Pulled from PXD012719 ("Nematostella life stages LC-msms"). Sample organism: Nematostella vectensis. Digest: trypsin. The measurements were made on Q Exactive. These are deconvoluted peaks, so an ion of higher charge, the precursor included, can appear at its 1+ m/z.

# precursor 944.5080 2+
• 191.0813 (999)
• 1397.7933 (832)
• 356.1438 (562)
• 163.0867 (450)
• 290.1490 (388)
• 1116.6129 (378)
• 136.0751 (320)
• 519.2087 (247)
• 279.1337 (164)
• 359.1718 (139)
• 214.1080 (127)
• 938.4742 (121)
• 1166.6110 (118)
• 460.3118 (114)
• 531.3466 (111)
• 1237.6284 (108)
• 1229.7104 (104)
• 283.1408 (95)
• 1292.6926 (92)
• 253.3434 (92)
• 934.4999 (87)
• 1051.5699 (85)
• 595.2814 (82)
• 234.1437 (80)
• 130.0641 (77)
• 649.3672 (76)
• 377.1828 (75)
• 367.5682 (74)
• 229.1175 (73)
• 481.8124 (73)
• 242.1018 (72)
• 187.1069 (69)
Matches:
#1 (carb)-FVSNPAIEDEIVALLSK, fairly confident, 90%
Modifications: carbamylation on the N-terminus
Formula: C85H138N20O28
Monoisotopic mass: 1886.9989 Da
Precursor mass error: +1.3 ppm
Bonds covered: 9 of 16
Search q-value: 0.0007
Protein: Prosaposin (NEMVEDRAFT_v1g248018, A7SXX5)
Taxon: Nematostella vectensis
Order taken from the database: P5-A6, E8-V12, S16-K17
Explained peaks:
mz,ion
234.1437,y2
460.3118,y4
531.3466,y5
1116.6129,y10
1229.7104,y11
1397.7933,y13
191.0813,b1
290.1490,b2
377.1828,b3
359.1718,b3-H2O
163.0867,a1
187.1069,int VS
283.1408,int NPA